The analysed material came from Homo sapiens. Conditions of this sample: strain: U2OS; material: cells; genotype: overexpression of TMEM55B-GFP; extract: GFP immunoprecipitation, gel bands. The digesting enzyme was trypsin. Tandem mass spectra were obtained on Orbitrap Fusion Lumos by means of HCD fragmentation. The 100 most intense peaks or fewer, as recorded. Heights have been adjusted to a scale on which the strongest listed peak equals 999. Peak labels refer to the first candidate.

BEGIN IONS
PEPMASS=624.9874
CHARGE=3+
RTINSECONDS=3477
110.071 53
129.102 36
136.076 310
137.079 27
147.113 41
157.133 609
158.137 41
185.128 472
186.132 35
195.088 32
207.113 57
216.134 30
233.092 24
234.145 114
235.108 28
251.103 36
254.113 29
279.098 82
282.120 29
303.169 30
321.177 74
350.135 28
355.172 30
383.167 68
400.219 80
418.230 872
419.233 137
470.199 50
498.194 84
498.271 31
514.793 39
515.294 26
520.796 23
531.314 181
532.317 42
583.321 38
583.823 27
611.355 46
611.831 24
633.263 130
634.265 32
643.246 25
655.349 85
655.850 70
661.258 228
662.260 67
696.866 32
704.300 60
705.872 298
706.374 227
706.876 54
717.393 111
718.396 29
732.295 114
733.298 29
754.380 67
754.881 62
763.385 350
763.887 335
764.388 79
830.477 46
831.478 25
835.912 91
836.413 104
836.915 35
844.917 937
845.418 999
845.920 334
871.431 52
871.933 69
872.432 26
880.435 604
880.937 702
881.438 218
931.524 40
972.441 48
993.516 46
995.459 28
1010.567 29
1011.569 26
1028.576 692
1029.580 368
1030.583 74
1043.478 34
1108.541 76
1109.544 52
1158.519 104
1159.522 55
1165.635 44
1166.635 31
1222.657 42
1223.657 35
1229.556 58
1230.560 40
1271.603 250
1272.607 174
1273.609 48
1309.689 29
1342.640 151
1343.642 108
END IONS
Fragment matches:
- 147.113: y1 +K
- 234.145: y2 +S
- 321.177: y3 +S
- 418.230: y4 +P
- 531.314: y5 +L
- 717.393: y6 +W
- 830.477: y7 +L
- 931.524: y8 +T
- 1028.576: y9 +P
- 514.793: y9++
- 1165.635: y10 +H
- 583.321: y10++
- 1222.657: y11 +G
- 611.831: y11++
- 1309.689: y12 +S
- 655.349: y12++
- 705.872: y13++ +T
- 763.385: y14++ +D
- 844.917: y15++ +Y
- 880.435: y16++ +A
- 185.128: b2 +IA
- 1043.478: b10
- 1342.640: b12 +LW
- 129.102: y1-H2O
- 216.134: y2-H2O
- 303.169: y3-H2O
- 400.219: y4-H2O
- 1010.567: y9-H2O
- 696.866: y13-H2O++
- 754.380: y14-H2O++
- 835.912: y15-H2O++
- 871.431: y16-H2O++
- 157.133: a2
- 195.088: internal GH
- 207.113: internal AY-CO
- 235.108: internal AY
- 251.103: internal YD-CO
- 279.098: internal YD
- 282.120: internal SGH
- 350.135: internal AYD
- 383.167: internal TSGH
- 498.271: internal PTLW
- 611.355: internal PTLWL
- 110.071: Imm-H
- 136.076: Imm-Y
- 137.079: Imm-Y M+1
- 158.137: a2 M+1
- 186.132: b2 M+1
- 419.233: y4 M+1
- 515.294: y9++ M+1
- 532.317: y5 M+1
- 583.823: y10++ M+1
- 655.850: y12++ M+1
- 706.374: y13++ M+1
- 706.876: y13++ M+2
- 718.396: y6 M+1
- 754.881: y14-H2O++ M+1
- 763.887: y14++ M+1
- 764.388: y14++ M+2
- 831.478: y7 M+1
- 836.413: y15-H2O++ M+1
- 836.915: y15-H2O++ M+2
- 845.418: y15++ M+1
- 845.920: y15++ M+2
- 871.933: y16-H2O++ M+1
- 872.432: y16-H2O++ M+2
- 880.937: y16++ M+1
- 881.438: y16++ M+2
- 1011.569: y9-H2O M+1
- 1029.580: y9 M+1
- 1030.583: y9 M+2
- 1166.635: y10 M+1
- 1223.657: y11 M+1
- 1343.642: b12 M+1
Call: IAYDTSGHPTLWLPSSK 99%
Formula: C86H129N21O26
Precursor error: -0.7 ppm
Share of listed intensity explained: 86%
Cleavages seen: 16 of 16
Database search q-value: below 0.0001
Source protein: Teneurin-3 (TENM3, Q9P273)
Observed mass: 1871.940 Da
Order not fixed by the main ion series: none